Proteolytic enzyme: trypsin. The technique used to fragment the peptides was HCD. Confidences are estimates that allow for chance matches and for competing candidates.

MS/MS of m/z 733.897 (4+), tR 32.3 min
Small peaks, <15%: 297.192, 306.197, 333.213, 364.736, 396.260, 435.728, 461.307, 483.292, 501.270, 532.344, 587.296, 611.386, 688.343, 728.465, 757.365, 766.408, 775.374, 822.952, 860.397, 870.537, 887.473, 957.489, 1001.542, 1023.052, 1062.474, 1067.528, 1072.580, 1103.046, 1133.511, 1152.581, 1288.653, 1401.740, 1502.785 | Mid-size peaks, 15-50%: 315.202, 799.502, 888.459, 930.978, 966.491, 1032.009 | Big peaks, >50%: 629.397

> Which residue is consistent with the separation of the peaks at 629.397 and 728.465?
Delta = 99.068; match: valine (V) (residue mass 99.068).

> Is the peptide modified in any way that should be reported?
Yes. The peptide carries the following: carbamidomethylation on C4.

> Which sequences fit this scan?
1. KAGC(+57.02)AVTSLLASELTKDDAMAAVPAKVSK - 99%

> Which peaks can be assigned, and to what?
297.192 (PAK internal); 306.197 (y6-18^2); 315.202 (y6^2); 333.213 (y3); 364.736 (y7^2); 396.260 (VPAK internal); 435.728 (b9-18^2); 461.307 (y4); 483.292 (PAKVS internal); 501.270 (b10^2); 532.344 (y5); 587.296 (b6); 611.386 (y6-18); 629.397 (y6); 688.343 (b7); 728.465 (y7); 757.365 (b8-18); 766.408 (y15^2); 775.374 (b8); 799.502 (y8); 822.952 (y16^2); 870.537 (y9); 887.473 (y17^2); 888.459 (b9); 930.978 (b18^2); 957.489 (b19-18^2); 966.491 (b19^2); 1001.542 (b10); 1023.052 (y20^2); 1032.009 (b20^2); 1067.528 (b21^2); 1072.580 (b11); 1103.046 (b22^2); 1152.581 (b23^2); 1288.653 (b13); 1401.740 (b14); 1502.785 (b15)

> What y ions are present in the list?
y3, y4, y5, y6, y7, y8, y9, y15, y16, y17 and y20.

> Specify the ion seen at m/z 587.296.
Assignment for m/z 587.296: b6, i.e. the first 6 residues (KAGCAV), charge 1+.